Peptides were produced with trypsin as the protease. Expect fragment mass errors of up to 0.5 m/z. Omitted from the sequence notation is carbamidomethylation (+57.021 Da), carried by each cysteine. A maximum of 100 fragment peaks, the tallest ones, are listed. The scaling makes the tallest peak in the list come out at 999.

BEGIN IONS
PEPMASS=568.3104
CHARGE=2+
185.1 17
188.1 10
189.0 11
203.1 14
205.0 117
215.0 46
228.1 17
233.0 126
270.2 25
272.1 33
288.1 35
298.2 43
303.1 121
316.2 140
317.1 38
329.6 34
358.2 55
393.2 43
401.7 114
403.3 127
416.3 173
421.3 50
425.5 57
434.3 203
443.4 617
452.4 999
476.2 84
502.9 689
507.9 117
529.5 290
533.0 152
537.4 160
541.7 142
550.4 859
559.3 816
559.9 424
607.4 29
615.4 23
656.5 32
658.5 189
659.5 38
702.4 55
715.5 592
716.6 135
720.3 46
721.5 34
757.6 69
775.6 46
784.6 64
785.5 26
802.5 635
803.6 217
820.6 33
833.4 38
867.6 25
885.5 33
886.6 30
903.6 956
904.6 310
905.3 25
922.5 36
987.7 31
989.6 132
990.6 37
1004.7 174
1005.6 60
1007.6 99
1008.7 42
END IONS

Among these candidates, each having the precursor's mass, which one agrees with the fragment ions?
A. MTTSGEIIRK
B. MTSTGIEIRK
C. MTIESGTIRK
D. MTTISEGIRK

Pick A, MTTSGEIIRK. Tally of matched b and y ions: 19 for A, 15 for B, 11 for C and 12 for D.

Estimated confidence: high, 99%
Identified fragments:
  205.0 a2
  233.0 b2
  303.1 y2
  316.2 b3-H2O
  358.2 y6++
  393.2 a4
  401.7 y7++
  403.3 b4-H2O
  416.3 y3
  421.3 b4
  443.4 y8-H2O++
  452.4 y8++
  502.9 y9++
  529.5 y4
  559.3 precursor-H2O++
  607.4 b6
  658.5 y5
  659.5 y5 iso1
  702.4 b7-H2O
  715.5 y6
  716.6 y6 iso1
  720.3 b7
  784.6 y7-H2O
  802.5 y7
  803.6 y7 iso1
  833.4 b8
  885.5 y8-H2O
  903.6 y8
  904.6 y8 iso1
  989.6 b9
  990.6 b9 iso1
  1004.7 y9
  1005.6 y9 iso1